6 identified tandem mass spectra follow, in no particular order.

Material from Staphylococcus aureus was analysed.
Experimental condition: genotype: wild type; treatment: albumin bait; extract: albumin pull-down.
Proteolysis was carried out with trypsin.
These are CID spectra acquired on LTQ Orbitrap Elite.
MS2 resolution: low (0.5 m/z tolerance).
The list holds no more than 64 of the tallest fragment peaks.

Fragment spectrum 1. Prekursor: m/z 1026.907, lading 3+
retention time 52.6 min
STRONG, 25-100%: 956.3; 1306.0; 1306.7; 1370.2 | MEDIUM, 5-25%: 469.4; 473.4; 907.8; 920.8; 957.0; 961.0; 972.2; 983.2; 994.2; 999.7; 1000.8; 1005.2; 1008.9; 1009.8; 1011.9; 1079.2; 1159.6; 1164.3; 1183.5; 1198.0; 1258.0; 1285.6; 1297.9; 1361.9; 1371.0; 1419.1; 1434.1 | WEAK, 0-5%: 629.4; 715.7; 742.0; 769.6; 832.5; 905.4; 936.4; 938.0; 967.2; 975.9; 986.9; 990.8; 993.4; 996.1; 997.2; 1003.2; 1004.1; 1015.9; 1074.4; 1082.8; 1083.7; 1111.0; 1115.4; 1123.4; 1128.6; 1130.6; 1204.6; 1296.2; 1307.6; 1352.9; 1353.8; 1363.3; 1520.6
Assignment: VIKQPSVAVIATGSELLDVNDVLEDGKIR [90%]
Matched peaks: 469.4 (b_4) | 473.4 (y_4) | 907.8 (y_16 2+ or y_26-H2O 3+) | 956.3 (y_27 3+) | 961.0 (b_19 2+) | 1008.9 (b_20-H2O 2+) | 1079.2 (y_20 2+) | 1128.6 (y_21 2+) | 1164.3 (y_22 2+) | 1306.0 (y_25 2+) | 1370.2 (y_26 2+)

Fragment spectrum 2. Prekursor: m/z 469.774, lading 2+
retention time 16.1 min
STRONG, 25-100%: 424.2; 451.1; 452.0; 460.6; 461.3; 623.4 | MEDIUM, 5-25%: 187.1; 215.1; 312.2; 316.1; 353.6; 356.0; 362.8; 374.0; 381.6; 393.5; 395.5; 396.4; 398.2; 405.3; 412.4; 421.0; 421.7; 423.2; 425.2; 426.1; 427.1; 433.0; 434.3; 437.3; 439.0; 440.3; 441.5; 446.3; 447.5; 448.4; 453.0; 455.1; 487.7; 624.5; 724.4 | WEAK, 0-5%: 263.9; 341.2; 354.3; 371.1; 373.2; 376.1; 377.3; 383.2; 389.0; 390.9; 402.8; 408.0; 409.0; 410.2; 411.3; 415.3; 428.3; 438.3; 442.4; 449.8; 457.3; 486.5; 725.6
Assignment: TLTPHTLR [95%]
Matched peaks: 187.1 (a_2) | 215.1 (b_2) | 312.2 (y_5 2+) | 316.1 (b_3) | 362.8 (y_6 2+) | 460.6 (prec-H2O 2+) | 623.4 (y_5) | 624.5 (y_5 isotope) | 724.4 (y_6) | 725.6 (y_6 isotope)

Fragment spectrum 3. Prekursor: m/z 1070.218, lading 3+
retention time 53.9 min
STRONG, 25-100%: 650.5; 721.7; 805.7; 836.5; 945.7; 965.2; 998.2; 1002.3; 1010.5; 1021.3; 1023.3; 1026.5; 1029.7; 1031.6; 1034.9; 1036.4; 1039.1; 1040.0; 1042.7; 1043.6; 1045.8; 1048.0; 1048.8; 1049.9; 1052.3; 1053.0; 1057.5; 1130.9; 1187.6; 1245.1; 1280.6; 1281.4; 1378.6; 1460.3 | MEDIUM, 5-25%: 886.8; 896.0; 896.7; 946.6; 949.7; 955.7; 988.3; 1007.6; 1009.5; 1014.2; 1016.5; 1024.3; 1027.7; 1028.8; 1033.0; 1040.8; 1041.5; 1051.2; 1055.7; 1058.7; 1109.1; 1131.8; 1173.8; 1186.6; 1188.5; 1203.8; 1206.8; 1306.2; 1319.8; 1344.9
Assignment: GIFLTHGHEHAIGAVSYVLEQLDAPVYGSK [90%]
Matched peaks: 650.5 (y_6) | 836.5 (y_8) | 896.0 (b_17 2+) | 945.7 (b_18 2+) | 949.7 (y_9) | 1002.3 (b_19 2+) | 1040.8 (y_20 2+) | 1109.1 (y_21 2+) | 1130.9 (b_21 2+) | 1173.8 (y_22 2+) | 1187.6 (b_22 2+) | 1206.8 (y_11) | 1245.1 (b_23 2+) | 1280.6 (b_24 2+) | 1319.8 (y_12 or b_25-H2O 2+) | 1378.6 (b_26 2+)

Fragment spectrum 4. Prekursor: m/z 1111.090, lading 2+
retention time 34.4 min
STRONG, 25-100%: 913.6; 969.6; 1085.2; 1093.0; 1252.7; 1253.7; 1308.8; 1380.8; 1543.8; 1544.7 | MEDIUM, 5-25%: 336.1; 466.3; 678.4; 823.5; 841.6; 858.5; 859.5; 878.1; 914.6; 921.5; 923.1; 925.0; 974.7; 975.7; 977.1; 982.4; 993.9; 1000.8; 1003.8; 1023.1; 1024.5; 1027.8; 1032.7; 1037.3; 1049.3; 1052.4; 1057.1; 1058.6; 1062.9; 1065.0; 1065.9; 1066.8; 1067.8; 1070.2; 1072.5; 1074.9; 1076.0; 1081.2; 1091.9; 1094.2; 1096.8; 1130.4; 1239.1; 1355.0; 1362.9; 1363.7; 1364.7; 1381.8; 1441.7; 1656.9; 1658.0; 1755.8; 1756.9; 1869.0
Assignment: TNHIVLYQPEIPANTGNIAR [90%]
Matched peaks: 336.1 (b_3-NH3) | 466.3 (b_4) | 678.4 (b_6) | 823.5 (b_7-H2O) | 841.6 (b_7) | 913.6 (y_9) | 914.6 (y_9 isotope) | 969.6 (b_8) | 1003.8 (y_18 2+) | 1252.7 (y_12) | 1253.7 (y_12 isotope) | 1308.8 (b_11) | 1380.8 (y_13) | 1381.8 (y_13 isotope) | 1543.8 (y_14) | 1544.7 (y_14 isotope) | 1656.9 (y_15) | 1658.0 (y_15 isotope) | 1869.0 (y_17)

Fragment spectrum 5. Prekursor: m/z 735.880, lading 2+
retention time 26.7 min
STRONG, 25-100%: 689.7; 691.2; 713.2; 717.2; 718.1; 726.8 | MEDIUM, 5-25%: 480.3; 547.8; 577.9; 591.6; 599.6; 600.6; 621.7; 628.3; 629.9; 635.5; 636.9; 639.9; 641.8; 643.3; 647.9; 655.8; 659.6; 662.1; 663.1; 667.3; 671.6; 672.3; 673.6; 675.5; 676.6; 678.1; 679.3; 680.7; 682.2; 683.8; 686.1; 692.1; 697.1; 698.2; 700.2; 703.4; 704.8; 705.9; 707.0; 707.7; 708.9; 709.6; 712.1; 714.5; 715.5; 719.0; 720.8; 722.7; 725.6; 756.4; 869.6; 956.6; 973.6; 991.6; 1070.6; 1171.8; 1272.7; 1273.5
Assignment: VVTTNSILYDM[+15.9949]AK [99%]
Matched peaks: 480.3 (y_4) | 636.9 (y_11 2+) | 643.3 (y_5) | 715.5 (b_7) | 726.8 (prec-H2O 2+) | 756.4 (y_6) | 869.6 (y_7) | 956.6 (y_8) | 973.6 (b_9-H2O) | 991.6 (b_9) | 1070.6 (y_9) | 1171.8 (y_10) | 1272.7 (y_11) | 1273.5 (y_11 isotope)

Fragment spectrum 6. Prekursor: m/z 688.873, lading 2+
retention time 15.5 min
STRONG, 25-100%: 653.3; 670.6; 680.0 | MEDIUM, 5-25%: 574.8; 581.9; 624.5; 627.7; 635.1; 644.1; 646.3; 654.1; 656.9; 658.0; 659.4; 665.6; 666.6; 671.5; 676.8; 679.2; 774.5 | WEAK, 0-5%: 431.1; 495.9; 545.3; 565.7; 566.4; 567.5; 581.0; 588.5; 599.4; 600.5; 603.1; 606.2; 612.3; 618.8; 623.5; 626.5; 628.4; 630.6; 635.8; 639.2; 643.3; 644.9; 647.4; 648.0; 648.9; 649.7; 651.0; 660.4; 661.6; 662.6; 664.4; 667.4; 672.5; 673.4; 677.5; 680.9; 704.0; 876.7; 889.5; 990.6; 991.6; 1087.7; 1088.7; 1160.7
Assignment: EVGTTDKTGTVIR [99%]
Matched peaks: 545.3 (y_5) | 574.8 (y_11 2+) | 624.5 (y_12 2+) | 628.4 (y_6-H2O) | 646.3 (y_6) | 647.4 (y_6 isotope) | 680.0 (prec-H2O 2+) | 774.5 (y_7)